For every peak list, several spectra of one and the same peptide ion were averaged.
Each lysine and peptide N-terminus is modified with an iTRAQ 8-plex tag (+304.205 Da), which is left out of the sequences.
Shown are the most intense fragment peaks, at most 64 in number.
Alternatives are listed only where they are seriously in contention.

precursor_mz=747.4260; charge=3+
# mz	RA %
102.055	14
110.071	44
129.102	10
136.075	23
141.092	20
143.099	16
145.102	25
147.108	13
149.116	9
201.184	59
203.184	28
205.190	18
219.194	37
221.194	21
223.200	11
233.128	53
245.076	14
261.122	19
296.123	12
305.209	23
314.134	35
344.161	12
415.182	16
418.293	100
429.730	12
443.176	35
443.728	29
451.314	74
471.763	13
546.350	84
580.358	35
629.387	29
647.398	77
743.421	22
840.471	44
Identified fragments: 102.055 [immonium E] | 136.075 [immonium Y] | 233.128 [internal PY-CO] | 245.076 [internal DE] | 261.122 [internal PY] | 296.123 [internal PTD-H2O] | 305.209 [tag ion] | 314.134 [internal PTD] | 415.182 [internal TPTD] | 418.293 [b1] | 443.176 [internal PTDE] | 451.314 [y1] | 546.350 [b2] | 580.358 [y2] | 629.387 [b3-H2O] | 647.398 [b3] | 743.421 [y3] | 840.471 [y4]
Ranking:
  IQTPTDEIVVPYEK 0.99
Protein match: UTP--glucose-1-phosphate uridylyltransferase 2 (UGP2, Q9M9P3)

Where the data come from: Species sampled: Arabidopsis thaliana. Fragmentation technique: HCD.